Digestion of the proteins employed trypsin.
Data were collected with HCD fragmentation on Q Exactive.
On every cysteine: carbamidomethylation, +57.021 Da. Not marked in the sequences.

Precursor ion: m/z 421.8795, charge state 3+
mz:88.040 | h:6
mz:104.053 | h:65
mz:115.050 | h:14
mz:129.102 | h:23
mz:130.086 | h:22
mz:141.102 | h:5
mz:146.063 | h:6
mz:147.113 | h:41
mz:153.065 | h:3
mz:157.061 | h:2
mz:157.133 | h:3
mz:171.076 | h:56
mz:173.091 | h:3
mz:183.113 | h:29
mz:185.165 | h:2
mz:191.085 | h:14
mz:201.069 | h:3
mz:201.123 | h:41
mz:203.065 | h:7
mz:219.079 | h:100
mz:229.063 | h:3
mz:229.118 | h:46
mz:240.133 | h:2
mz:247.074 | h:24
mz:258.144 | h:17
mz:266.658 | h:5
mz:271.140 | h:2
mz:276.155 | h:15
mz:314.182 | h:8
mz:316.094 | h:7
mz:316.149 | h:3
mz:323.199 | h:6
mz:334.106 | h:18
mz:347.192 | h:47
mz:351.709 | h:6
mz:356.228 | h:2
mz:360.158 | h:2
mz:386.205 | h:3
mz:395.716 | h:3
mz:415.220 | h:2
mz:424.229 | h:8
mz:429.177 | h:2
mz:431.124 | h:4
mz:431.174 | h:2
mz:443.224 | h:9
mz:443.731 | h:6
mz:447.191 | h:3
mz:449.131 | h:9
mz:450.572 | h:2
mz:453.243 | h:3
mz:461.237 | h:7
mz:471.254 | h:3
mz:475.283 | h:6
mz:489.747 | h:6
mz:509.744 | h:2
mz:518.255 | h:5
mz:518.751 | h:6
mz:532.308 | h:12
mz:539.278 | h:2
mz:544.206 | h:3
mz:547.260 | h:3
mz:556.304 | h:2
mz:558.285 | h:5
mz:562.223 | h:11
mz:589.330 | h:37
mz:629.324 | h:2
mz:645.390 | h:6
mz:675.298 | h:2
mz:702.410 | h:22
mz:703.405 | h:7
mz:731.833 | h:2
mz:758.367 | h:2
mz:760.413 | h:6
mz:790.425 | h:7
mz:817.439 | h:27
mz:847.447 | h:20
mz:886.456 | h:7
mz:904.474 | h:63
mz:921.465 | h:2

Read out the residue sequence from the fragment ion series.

The precursor sits at m/z 421.8795 with charge 3+, so the neutral mass is 1262.617 Da.

y ions read from the C-terminal end; the starting point is water plus a proton (19.018):
y1 147.113: +128.095 = K
y2 276.155: +129.042 = E
y3 347.192: +71.037 = A
y(n) 589.330: +242.138 = a gap (could be E + L/I, or K + N, in either order)
y(n) 702.410: +113.080 = L/I
y(n) 817.439: +115.029 = D
y(n) 904.474: +87.035 = S
Last y -> MH+ (whole peptide): 359.15 = a gap of unknown composition

Here is the b series, read from the N-terminus and starting from a proton (1.007):
b2 229.118: +228.111 = a gap (could be D + L/I, or E + V, or M + P, in either order)
b3 360.158: +131.040 = M
b4 447.191: +87.033 = S
b5 562.223: +115.032 = D
b6 675.298: +113.075 = L/I

That gives <228.111>MSDL<242.138>AEK; these steps do not settle the rest. Leu and Ile weigh the same, so both are written L.

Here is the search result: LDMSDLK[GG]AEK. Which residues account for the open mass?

- LD: calculated 228.111, observed 228.111
- K[GG]: calculated 242.138, observed 242.138
The whole peptide comes to 1262.618 Da, against 1262.617 measured.

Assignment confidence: 99%
Annotated peaks: 147.113 y1, 276.155 y2, 347.192 y3, 589.330 y4, 702.410 y5, 351.709 y5(2+), 817.439 y6, 904.474 y7, 518.255 y8(2+), 229.118 b2, 360.158 b3, 447.191 b4, 562.223 b5, 675.298 b6, 129.102 y1-18, 130.086 y1-17, 258.144 y2-18, 886.456 y7-18, 443.731 y7-18(2+), 509.744 y8-17(2+), 429.177 b4-18, 544.206 b5-18, 201.123 a2, 191.085 int MS-28, 201.069 int MS-18, 203.065 int SD, 219.079 int MS, 247.074 int DM, 314.182 int K[GG]A, 316.094 int DMS-18, 316.149 int SDL, 334.106 int DMS, 356.228 int LK[GG], 443.224 int K[GG]AE, 449.131 int DMSD, 471.254 int DLK[GG], 556.304 int LK[GG]AE, 558.285 int SDLK[GG], 88.040 imm D, 104.053 imm M